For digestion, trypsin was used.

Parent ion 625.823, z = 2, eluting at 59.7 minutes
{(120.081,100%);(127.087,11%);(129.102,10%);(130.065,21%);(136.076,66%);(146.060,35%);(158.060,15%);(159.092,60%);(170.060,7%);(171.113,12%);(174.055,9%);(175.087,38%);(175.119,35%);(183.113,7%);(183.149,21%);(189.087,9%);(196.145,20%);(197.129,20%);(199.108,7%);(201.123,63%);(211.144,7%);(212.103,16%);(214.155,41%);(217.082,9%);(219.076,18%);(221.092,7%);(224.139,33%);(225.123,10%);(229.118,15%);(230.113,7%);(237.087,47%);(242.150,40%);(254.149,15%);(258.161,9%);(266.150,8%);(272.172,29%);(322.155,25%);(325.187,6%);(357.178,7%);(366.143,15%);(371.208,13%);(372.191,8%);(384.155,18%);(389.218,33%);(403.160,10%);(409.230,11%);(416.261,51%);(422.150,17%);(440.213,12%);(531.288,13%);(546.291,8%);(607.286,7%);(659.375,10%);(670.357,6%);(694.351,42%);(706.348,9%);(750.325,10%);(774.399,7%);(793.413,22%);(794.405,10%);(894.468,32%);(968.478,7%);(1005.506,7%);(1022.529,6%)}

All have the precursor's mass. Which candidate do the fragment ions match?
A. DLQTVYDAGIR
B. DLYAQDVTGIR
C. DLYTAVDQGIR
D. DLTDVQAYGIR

A fits best. Ion types: b and y; matched: 10 for A, 3 for B, 3 for C and 3 for D.

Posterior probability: 99%
Labelled peaks: 136.076 = imm. Y; 175.119 = y1; 201.123 = a2; 229.118 = b2; 242.150 = int AGI; 266.150 = y5++; 357.178 = b3; 416.261 = y4; 440.213 = b4-H2O; 531.288 = y5; 694.351 = y6; 793.413 = y7; 894.468 = y8; 1005.506 = y9-NH3; 1022.529 = y9